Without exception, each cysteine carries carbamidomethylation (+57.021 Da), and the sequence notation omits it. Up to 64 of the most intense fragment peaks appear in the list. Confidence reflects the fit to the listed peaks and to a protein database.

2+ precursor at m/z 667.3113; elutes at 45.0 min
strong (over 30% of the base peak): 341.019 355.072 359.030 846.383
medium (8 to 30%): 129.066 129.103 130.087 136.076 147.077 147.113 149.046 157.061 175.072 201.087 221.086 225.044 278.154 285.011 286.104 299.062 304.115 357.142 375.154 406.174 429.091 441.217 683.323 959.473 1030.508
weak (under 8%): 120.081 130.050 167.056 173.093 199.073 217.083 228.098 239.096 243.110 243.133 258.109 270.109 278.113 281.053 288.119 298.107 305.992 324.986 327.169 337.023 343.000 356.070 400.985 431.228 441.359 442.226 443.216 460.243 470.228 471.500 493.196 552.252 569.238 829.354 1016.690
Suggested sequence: SSEALYNQYMK (confidence 99%)
PTMs: none
Monoisotopic mass: 1332.6020 Da
Precursor error: +4.5 ppm
Share of listed intensity explained: 51%
Order not fixed by the main ion series: N7-Q8
Fragment ions:
* 846.38 = y6
* 286.10 = b3-H2O
* 157.06 = b2-H2O
* 683.32 = y5
* 959.47 = y7
* 201.09 = internal-EA
* 357.14 = b4-H2O
* 175.07 = b2
* 1030.51 = y8
* 406.17 = internal-YNQ
* 136.08 = immonium Y
* 147.11 = y1
* 129.10 = y1-H2O
* 147.08 = a2
* 441.22 = y3
* 375.15 = b4
* 304.12 = b3
* 278.15 = y2
* 130.09 = y1-NH3
* 217.08 = internal-SE
* 288.12 = internal-SEA
* 243.11 = internal-NQ
* 569.24 = internal-YNQY
* 270.11 = internal-SEA-H2O
* 552.25 = y4-NH3
* 470.23 = b5-H2O
* 199.07 = internal-SE-H2O
* 829.35 = y6-NH3
* 278.11 = internal-YN
* 173.09 = internal-EA-CO

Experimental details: Origin (species): Homo sapiens. Fragmentation method: HCD.